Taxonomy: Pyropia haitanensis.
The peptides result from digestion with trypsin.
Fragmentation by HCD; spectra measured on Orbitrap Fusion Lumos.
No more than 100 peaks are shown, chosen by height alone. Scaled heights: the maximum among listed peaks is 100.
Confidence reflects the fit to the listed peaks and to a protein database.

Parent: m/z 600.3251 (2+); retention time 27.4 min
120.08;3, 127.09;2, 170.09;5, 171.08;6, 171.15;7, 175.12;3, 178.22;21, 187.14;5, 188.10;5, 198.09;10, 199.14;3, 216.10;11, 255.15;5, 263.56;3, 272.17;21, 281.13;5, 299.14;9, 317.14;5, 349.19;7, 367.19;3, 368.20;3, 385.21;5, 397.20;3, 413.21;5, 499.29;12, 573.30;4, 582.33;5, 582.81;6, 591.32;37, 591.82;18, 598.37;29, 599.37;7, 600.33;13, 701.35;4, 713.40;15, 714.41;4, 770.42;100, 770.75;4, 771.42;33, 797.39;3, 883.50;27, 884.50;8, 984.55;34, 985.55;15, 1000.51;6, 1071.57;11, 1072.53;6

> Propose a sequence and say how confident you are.
1) QSTIGDVNIPR, probability 99%

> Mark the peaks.
175.12 = y1+ | 272.17 = y2+ | 499.29 = y4+ | 598.37 = y5+ | 713.40 = y6+ | 770.42 = y7+ | 883.50 = y8+ | 984.55 = y9+ | 1071.57 = y10+ | 216.10 = b2+ | 317.14 = b3+ | 701.35 = b7+ | 255.15 = y2-NH3+ | 198.09 = b2-H2O+ | 299.14 = b3-H2O+ | 413.21 = b4-NH3+ | 797.39 = b8-H2O+ | 188.10 = a2+ | 591.32 = precursor-H2O++ | 385.21 = IGDV internal | 591.82 = precursor-H2O++ iso1 | 599.37 = y5+ iso1 | 771.42 = y7+ iso1 | 985.55 = y9+ iso1

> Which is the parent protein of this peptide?
Uncharacterized protein (I4F81_002756, A0ACC3BQN2, Pyropia yezoensis), residues 84 to 94.

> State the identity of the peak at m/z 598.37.
m/z 598.37 is identified as y5+, representing the last 5 residues (VNIPR), charge 1+.